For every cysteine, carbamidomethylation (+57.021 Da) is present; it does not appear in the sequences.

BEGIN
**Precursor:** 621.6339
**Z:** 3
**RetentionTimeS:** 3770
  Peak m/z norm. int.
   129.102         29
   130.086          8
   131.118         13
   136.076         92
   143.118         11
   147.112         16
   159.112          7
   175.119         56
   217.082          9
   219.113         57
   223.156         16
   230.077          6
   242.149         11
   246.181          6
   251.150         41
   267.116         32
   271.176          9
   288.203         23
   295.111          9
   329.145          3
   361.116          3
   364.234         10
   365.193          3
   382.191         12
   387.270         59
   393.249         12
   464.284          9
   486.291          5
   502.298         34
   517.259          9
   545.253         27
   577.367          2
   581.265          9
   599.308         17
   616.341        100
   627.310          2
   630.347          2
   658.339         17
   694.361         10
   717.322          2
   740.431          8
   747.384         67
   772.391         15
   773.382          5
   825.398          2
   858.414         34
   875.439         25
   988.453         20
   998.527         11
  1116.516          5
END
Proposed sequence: YMLHLNTDQMNDVIR - confident
PTMs: none
Chemical formula: C79H127N23O25S2
Calculated monoisotopic mass: 1861.8815 Da
Precursor error: -0.9 ppm
Explained intensity: 76%
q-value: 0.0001
Measured neutral mass: 1861.880 Da
Stretches of unproven order: Y1-M2, L3-H4, T7-D8
Fragment matches: 136.08 [Imm-Y]; 175.12 [y1]; 217.08 [int TD]; 223.16 [int LH-CO]; 230.08 [int ND]; 251.15 [int LH]; 267.12 [a2]; 271.18 [y2-NH3]; 288.20 [y2]; 295.11 [b2]; 329.15 [int NDV]; 361.12 [int MND]; 364.23 [int LHL]; 365.19 [y6-H2O^2+]; 382.19 [int MLH]; 387.27 [y3]; 502.30 [y4]; 517.26 [a4]; 545.25 [b4]; 599.31 [y5-NH3]; 616.34 [y5]; 630.35 [a5]; 658.34 [b5]; 747.38 [y6]; 772.39 [b6]; 858.41 [y7-NH3]; 875.44 [y7]; 988.45 [b8]; 1116.52 [b9]

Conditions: Species: Arabidopsis thaliana. The sample: strain: Col-0; material: roots; treatment: naphthyl acetic acid; dose: 5 µM; time: 3 days after treatment (17 days growth); medium: 0.3x Murashige and Skoog, 1% sucrose, liquid; extract: anti-GFP co-immunoprecipitation of crosslinked microsomes. Proteolysis was carried out with trypsin. Analysis was carried out on Q Exactive.